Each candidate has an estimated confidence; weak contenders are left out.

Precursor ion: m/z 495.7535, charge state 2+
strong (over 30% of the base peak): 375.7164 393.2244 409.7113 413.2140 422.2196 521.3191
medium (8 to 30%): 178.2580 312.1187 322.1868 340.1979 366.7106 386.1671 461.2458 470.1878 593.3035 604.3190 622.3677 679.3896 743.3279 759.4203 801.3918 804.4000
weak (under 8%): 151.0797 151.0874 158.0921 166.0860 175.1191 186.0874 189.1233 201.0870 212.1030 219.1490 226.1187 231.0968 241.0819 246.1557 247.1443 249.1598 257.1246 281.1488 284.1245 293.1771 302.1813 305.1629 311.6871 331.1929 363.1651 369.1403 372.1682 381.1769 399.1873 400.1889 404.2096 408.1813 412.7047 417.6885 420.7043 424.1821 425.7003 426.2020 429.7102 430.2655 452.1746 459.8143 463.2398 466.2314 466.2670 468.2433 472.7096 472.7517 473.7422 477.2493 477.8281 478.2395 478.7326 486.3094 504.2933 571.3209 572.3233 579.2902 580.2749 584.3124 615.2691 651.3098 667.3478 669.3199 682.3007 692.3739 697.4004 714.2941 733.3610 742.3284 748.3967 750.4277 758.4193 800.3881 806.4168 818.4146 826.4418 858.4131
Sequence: [Gln->pyro-Glu]-QEAGTKARF (prob. 99%)
Mods: cyclisation to pyroglutamate on the N-terminus
Molecular formula: C43H67N13O14
Backbone bonds with an ion: 7 of 8
Species: Homo sapiens
Neutral mass: 989.492 Da
Residues whose order the peaks leave open: Q1-E2
Fragment ions:
166.0860: y(1)+
241.0819: b(2)+
284.1245: a(3)+
305.1629: y(2)-NH3+
311.6871: y(5)++
312.1187: b(3)+
322.1868: y(2)+
331.1929: y(6)-H2O++
340.1979: y(6)++
366.7106: y(7)-H2O++
369.1403: b(4)+
375.7164: y(7)++
393.2244: y(3)+
404.2096: b(8)-H2O++
413.2140: b(8)++
452.1746: b(5)-H2O+
470.1878: b(5)+
504.2933: y(4)-NH3+
521.3191: y(4)+
580.2749: b(6)-H2O+
622.3677: y(5)+
651.3098: b(7)-H2O+
669.3199: b(7)+
679.3896: y(6)+
750.4277: y(7)+

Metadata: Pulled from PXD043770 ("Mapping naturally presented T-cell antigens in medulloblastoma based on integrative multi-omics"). The sample originates from Homo sapiens. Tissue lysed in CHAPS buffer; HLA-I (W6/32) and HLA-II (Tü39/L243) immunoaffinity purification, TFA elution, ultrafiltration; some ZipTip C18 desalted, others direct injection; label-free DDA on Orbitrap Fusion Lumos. There was no protease digestion in this experiment. Setup: Orbitrap Fusion Lumos, CID.